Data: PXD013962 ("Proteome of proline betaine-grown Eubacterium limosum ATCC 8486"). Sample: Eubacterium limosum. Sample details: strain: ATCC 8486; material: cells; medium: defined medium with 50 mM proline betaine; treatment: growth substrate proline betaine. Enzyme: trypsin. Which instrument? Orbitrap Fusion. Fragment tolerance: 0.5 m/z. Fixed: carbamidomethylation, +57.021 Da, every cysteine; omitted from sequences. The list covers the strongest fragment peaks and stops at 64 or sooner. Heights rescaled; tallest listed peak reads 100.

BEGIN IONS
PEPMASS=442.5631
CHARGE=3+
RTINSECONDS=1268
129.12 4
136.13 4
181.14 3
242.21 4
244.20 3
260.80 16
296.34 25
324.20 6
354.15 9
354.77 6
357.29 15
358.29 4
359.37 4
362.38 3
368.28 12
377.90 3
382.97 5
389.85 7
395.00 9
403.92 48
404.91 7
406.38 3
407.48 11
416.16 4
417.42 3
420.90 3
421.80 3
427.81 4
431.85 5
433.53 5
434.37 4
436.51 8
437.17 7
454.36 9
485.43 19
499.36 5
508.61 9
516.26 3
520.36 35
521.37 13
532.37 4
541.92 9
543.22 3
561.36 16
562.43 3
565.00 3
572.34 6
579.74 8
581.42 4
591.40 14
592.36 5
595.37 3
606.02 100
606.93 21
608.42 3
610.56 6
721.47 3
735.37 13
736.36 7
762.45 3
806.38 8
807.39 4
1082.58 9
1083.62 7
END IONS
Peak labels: y2 +KP = 244.20, y3 +I = 357.29, y4 +Y = 520.36, y4^2 = 260.80, y5 +A = 591.40, y5^2 = 296.34, y6^2 +Y = 377.90, y7^2 +G = 406.38, b2^2 +KQ = 129.12, b5 +EEG = 572.34, b6 +Y = 735.37, b7 +A = 806.38, b7^2 = 403.92, b8^2 +Y = 485.43, b9 +I = 1082.58, b9^2 = 541.92, b10^2 +K = 606.02, b7-H2O^2 = 395.00, b6^2 or b3-H2O = 368.28, imm Y = 136.13, y4 M+1 = 521.37, y5 M+1 = 592.36, b6 M+1 = 736.36, b7 M+1 = 807.39, b9 M+1 = 1083.62
Suggested sequence: KQEEGYAYIKP
Reliability: 0.99
Molecular formula: C61H92N14O19; Calculated monoisotopic mass: 1324.6663 Da; Precursor error: +0.9 ppm; Stretches of unproven order: K1-Q2